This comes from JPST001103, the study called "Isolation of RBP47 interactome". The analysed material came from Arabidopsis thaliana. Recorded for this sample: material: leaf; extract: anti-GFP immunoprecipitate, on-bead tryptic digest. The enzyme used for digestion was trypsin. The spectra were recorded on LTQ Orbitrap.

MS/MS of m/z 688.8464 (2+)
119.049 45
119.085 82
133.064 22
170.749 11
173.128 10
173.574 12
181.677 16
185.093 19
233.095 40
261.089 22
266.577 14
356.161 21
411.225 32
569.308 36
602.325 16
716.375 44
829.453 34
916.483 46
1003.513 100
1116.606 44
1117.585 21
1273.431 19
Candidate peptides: {"EMISSLNNEIAR": "99%"}
Modified residues: none; Formula: C56H97N17O21S; Theoretical neutral mass: 1375.6766 Da; Mass error: +1.2 ppm; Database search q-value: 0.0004; Precursor neutral mass: 1375.678 Da
Fragment assignments: a2 (233.10); b2 (261.09); b3-18 (356.16); y5 (602.33); y6 (716.38); y7 (829.45); y8 (916.48); y9 (1003.51); y10 (1116.61)